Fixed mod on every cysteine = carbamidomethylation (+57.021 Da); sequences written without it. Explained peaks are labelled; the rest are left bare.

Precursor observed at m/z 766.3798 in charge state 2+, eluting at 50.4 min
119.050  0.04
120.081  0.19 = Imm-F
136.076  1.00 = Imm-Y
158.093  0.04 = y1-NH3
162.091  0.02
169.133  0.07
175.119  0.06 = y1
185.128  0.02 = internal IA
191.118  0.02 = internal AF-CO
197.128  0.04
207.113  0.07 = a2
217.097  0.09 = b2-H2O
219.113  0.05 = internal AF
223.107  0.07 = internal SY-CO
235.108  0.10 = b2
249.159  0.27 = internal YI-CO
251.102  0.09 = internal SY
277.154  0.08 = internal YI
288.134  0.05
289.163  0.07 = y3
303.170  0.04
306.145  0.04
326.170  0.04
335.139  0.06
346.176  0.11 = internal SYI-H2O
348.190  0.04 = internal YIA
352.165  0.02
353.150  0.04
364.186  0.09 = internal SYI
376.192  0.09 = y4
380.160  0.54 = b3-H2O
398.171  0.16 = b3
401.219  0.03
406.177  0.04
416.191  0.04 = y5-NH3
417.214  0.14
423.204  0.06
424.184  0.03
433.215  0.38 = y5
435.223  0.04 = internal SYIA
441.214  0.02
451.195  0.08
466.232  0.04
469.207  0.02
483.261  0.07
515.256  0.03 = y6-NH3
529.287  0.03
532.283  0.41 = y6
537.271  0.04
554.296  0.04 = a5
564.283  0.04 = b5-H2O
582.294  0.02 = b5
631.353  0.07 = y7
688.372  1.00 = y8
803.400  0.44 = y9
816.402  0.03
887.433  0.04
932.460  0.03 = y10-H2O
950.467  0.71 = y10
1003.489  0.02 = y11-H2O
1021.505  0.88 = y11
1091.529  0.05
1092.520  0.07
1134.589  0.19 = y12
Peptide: FSYIAFDGVVGSGGR - 0.99
Elemental formula: C70H102N18O21
Precursor mass error: -1.1 ppm
Share of listed intensity explained: 86%
Bonds covered: 12 of 14
Protein's organism: Homo sapiens

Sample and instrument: Material from Homo sapiens was analysed. For these spectra the fragmentation method was HCD.